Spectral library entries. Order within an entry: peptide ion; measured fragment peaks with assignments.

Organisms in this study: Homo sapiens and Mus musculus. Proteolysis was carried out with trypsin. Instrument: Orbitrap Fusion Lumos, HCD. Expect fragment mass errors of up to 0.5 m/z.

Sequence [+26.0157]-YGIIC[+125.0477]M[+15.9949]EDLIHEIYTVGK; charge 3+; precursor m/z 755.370
247.1=1000 [b2]
896.6=465 [y14^2]
360.2=413 [b3]
953.2=298 [y15^2]
864.5=252
946.4=241 [y8]
473.7=195
204.2=184 [y2]
921.1=165
782.5=145 [y13^2]
620.2=137
219.1=135 [a2]
947.5=134 [y8+i]
567.3=130 [y5]
954.0=115
996.0=107
736.5=106
404.2=106 [y4]
681.4=106
147.1=102 [y1]
227.1=98
944.5=97
304.3=96
610.9=94
809.5=91 [y7]
376.2=90
1060.5=90
197.2=89
1037.7=89
760.2=88
733.3=87
897.3=87
159.1=86
556.4=86
169.2=85
1225.6=84
186.2=84 [y2-H2O]
849.8=83 [b13^2]
922.5=83
187.2=83
303.2=82 [y3]
199.2=81
929.2=80
1416.7=80 [y12]
783.5=80
1059.6=78
332.3=78 [a3]
943.8=76
734.4=73
793.2=72
669.2=72
1024.8=70
1274.7=70
938.8=70
644.4=69 [y11^2]
702.3=68
1471.7=68
781.4=68
1051.0=68
921.8=66
635.4=65
680.5=65 [y6]
694.6=63
249.2=63
983.5=62
588.5=62
603.4=62 [b9^2]
568.4=62 [y5+i]
630.5=62
725.5=61
248.1=61
715.5=61
901.5=61
810.5=60 [y7+i]
911.8=60
245.1=60
716.5=59
1020.0=59
892.4=59
666.8=58
773.8=57
717.3=57
847.8=57
906.5=57
162.1=57 [a1]
844.5=56
397.2=56
391.1=55
1288.6=54
821.7=54
688.5=54
791.6=53
441.0=52
505.2=52
398.3=52
215.1=52
1028.6=51
201.0=51
931.2=51
615.2=51
Reliability: 0.85